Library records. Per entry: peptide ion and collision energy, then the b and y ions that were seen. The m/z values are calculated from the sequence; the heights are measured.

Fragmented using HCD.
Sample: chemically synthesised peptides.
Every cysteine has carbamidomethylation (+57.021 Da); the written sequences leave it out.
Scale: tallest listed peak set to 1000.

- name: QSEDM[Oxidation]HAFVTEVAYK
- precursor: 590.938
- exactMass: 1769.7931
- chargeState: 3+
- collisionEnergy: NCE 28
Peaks
147.113,"180" <y1>
216.098,"60" <b2>
310.176,"290" <y2>
355.690,"90" <y6^2>
372.634,"50" <b6^2>
381.213,"220" <y3>
405.224,"50" <y7^2>
408.153,"50" <b7^2>
480.282,"350" <y4>
481.687,"10" <b8^2>
514.277,"10" <y9^2>
582.806,"110" <y10^2>
609.324,"280" <y5>
646.267,"20" <b11^2>
656.324,"300" <y11^2>
710.372,"1000" <y6>
713.837,"340" <y12^2>
778.359,"200" <y13^2>
809.440,"450" <y7>
821.875,"260" <y14^2>
956.509,"520" <y8>
1027.546,"160" <y9>
1164.605,"20" <y10>

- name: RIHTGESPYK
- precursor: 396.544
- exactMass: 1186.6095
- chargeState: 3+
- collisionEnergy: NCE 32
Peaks
147.113,"763" <y1>
204.129,"342" <b3^2>
254.653,"132" <b4^2>
270.192,"368" <b2>
283.164,"158" <b5^2>
310.176,"237" <y2>
347.685,"382" <b6^2>
391.201,"1000" <b7^2>
407.251,"658" <b3>
439.728,"118" <b8^2>
459.719,"39" <y8^2>
494.261,"263" <y4>
508.299,"66" <b4>
565.320,"66" <b5>
623.304,"53" <y5>
680.325,"237" <y6>
694.363,"118" <b6>
781.395,"316" <b7>

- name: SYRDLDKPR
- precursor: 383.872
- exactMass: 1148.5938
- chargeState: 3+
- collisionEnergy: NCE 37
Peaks
136.589,"40" <y2^2>
175.119,"670" <y1>
200.637,"10" <y3^2>
204.106,"20" <b3^2>
251.103,"70" <b2>
258.150,"20" <y4^2>
261.619,"60" <b4^2>
272.172,"1000" <y2>
314.692,"10" <y5^2>
400.267,"470" <y3>
407.204,"140" <b3>
450.257,"260" <y7^2>
515.294,"210" <y4>
522.231,"460" <b4>
531.788,"70" <y8^2>
628.378,"40" <y5>
635.315,"40" <b5>
743.405,"40" <y6>
750.342,"90" <b6>

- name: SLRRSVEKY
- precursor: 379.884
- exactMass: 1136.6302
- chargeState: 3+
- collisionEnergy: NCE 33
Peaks
182.081,"510" <y1>
201.123,"50" <b2>
257.166,"100" <b4^2>
300.682,"190" <b5^2>
310.176,"50" <y2>
350.217,"180" <b6^2>
357.224,"50" <b3>
414.738,"1000" <b7^2>
478.785,"790" <b8^2>
600.358,"20" <b5>
699.426,"20" <b6>
828.469,"40" <b7>

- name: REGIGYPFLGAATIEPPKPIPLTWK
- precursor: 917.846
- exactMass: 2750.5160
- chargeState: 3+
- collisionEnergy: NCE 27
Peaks
147.113,"100" <y1>
286.151,"20" <b2>
333.192,"190" <y2>
387.201,"40" <b7^2>
434.240,"110" <y3>
456.257,"30" <b4>
460.735,"30" <b8^2>
491.808,"20" <y8^2>
513.278,"20" <b5>
517.277,"50" <b9^2>
540.334,"20" <y9^2>
545.788,"200" <b10^2>
581.306,"240" <b11^2>
588.861,"1000" <y10^2>
616.825,"170" <b12^2>
644.377,"320" <y5>
653.382,"50" <y11^2>
667.349,"200" <b13^2>
676.341,"250" <b6>
709.924,"30" <y12^2>
723.891,"20" <b14^2>
760.448,"60" <y13^2>
788.412,"90" <b15^2>
795.966,"30" <y14^2>
836.938,"20" <b16^2>
854.513,"160" <y7>
859.996,"10" <y16^2>
920.462,"110" <b8>
982.608,"20" <y8>
1033.547,"110" <b9>
1038.598,"20" <y19^2>
1054.581,"100" <b20^2>
1079.661,"110" <y9>
1090.568,"60" <b10>
1159.649,"40" <b22^2>
1161.605,"80" <b11>
1176.714,"590" <y10>
1210.173,"50" <b23^2>
1232.642,"100" <b12>
1303.213,"20" <b24^2>
1305.757,"130" <y11>
1333.690,"90" <b13>
1418.841,"50" <y12>
1446.774,"60" <b14>
1519.888,"40" <y13>
1575.817,"340" <b15>
1590.925,"10" <y14>
1718.984,"10" <y16>

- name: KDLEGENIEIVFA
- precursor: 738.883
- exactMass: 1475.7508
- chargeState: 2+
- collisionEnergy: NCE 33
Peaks
237.123,"1000" <y2>
244.129,"70" <b2>
336.192,"60" <y3>
357.213,"40" <b3>
393.685,"40" <b7^2>
450.227,"100" <b8^2>
486.256,"90" <b4>
514.748,"210" <b9^2>
571.290,"30" <b10^2>
672.320,"100" <b6>
786.363,"220" <b7>
899.447,"280" <b8>
1028.490,"780" <b9>
1141.573,"450" <b10>
1240.642,"210" <b11>

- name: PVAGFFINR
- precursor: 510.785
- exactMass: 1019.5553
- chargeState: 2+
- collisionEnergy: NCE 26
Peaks
175.119,"10" <y1>
197.128,"320" <b2>
268.166,"110" <b3>
289.162,"10" <y2>
325.187,"30" <b4>
402.246,"30" <y3>
472.255,"20" <b5>
549.314,"90" <y4>
619.324,"10" <b6>
696.383,"60" <y5>
753.404,"230" <y6>
824.441,"1000" <y7>
923.510,"150" <y8>

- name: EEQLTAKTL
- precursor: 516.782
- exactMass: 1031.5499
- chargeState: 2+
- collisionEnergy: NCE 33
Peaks
132.102,"302" <y1>
233.150,"472" <y2>
259.092,"264" <b2>
267.168,"57" <y5^2>
361.245,"660" <y3>
387.151,"340" <b3>
387.740,"19" <y7^2>
432.282,"547" <y4>
500.235,"76" <b4>
533.329,"1000" <y5>
646.413,"490" <y6>
774.472,"151" <y7>
901.463,"76" <b8>
903.515,"38" <y8>

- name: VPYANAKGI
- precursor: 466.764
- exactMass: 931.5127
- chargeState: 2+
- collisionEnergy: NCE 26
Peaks
189.123,"30" <y2>
197.128,"70" <b2>
317.218,"20" <y3>
360.192,"20" <b3>
368.703,"30" <y7^2>
388.255,"10" <y4>
417.229,"1000" <y8^2>
502.298,"40" <y5>
573.336,"110" <y6>
616.309,"20" <b6>
736.399,"180" <y7>
744.404,"20" <b7>
833.452,"110" <y8>

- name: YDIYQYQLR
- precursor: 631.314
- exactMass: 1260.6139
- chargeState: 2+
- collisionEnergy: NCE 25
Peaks
175.119,"60" <y1>
279.098,"430" <b2>
288.203,"70" <y2>
392.182,"270" <b3>
416.262,"110" <y3>
435.727,"50" <y6^2>
492.269,"100" <y7^2>
555.245,"40" <b4>
579.325,"410" <y4>
683.304,"40" <b5>
707.383,"610" <y5>
846.367,"10" <b6>
870.447,"1000" <y6>
974.425,"10" <b7>
983.531,"340" <y7>
1087.510,"10" <b8>
1098.558,"180" <y8>

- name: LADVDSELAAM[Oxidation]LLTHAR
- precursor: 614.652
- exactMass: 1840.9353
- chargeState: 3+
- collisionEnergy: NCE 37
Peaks
175.119,"253" <y1>
185.128,"835" <b2>
246.156,"253" <y2>
300.155,"1000" <b3>
383.215,"430" <y3>
399.224,"25" <b4>
429.237,"25" <y7^2>
464.755,"101" <y8^2>
484.263,"899" <y4>
500.274,"114" <y9^2>
514.251,"25" <b5>
556.816,"127" <y10^2>
597.347,"722" <y5>
621.337,"13" <y11^2>
664.853,"76" <y12^2>
710.431,"759" <y6>
722.367,"76" <y13^2>
730.325,"127" <b7>
771.901,"25" <y14^2>
829.414,"63" <y15^2>
843.409,"38" <b8>
857.466,"380" <y7>
864.933,"25" <y16^2>
914.447,"25" <b9>
928.503,"747" <y8>
999.540,"848" <y9>
1112.625,"316" <y10>
1241.667,"76" <y11>
1328.699,"63" <y12>
1443.726,"63" <y13>

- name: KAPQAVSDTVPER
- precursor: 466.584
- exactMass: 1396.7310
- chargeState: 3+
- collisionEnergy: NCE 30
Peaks
175.119,"170" <y1>
200.139,"30" <b2>
201.111,"120" <y3^2>
213.129,"30" <b4^2>
248.648,"30" <b5^2>
304.162,"40" <y2>
341.698,"20" <b7^2>
401.214,"1000" <y3>
425.251,"80" <b4>
449.735,"30" <b9^2>
496.288,"270" <b5>
500.283,"120" <y4>
595.356,"100" <b6>
601.330,"160" <y5>
682.388,"30" <b7>
716.357,"90" <y6>
797.415,"70" <b8>
803.389,"290" <y7>
898.463,"150" <b9>

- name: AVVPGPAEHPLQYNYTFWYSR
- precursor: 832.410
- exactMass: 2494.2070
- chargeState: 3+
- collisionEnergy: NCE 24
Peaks
171.113,"423" <b2>
175.119,"14" <y1>
270.181,"169" <b3>
425.214,"28" <y3>
611.294,"56" <y4>
758.362,"56" <y5>
819.391,"56" <y12^2>
859.410,"85" <y6>
1022.473,"42" <y7>
1036.487,"99" <y16^2>
1064.997,"85" <y17^2>
1113.524,"1000" <y18^2>
1136.516,"28" <y8>
1163.058,"56" <y19^2>
1299.579,"28" <y9>
1427.638,"14" <y10>
1637.775,"28" <y12>